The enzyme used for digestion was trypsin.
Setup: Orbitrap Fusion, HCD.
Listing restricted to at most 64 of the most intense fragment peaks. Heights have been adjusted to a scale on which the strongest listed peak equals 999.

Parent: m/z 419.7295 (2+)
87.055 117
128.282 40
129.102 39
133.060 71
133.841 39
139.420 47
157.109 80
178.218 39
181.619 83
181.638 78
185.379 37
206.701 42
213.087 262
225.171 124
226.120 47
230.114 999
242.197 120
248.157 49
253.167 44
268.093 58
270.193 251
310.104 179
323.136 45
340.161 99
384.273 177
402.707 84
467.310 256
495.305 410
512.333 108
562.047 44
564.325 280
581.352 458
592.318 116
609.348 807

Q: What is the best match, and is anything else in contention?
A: RLPQNPN
Probability: 95%
Alternatives: none

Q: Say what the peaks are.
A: 87.055 immonium N | 133.060 y1 | 213.087 y2-17 | 226.120 PQ internal | 230.114 y2 | 242.197 a2 | 248.157 b4^2 | 253.167 b2-17 | 270.193 b2 | 340.161 PQN internal | 467.310 a4 | 495.305 b4 | 581.352 a5 | 592.318 b5-17 | 609.348 b5

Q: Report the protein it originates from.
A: DExH-box ATP-dependent RNA helicase DExH12 (BRR2A, Q9SYP1), residues 1790 to 1796; the same sequence is also encoded elsewhere (other genes: 8).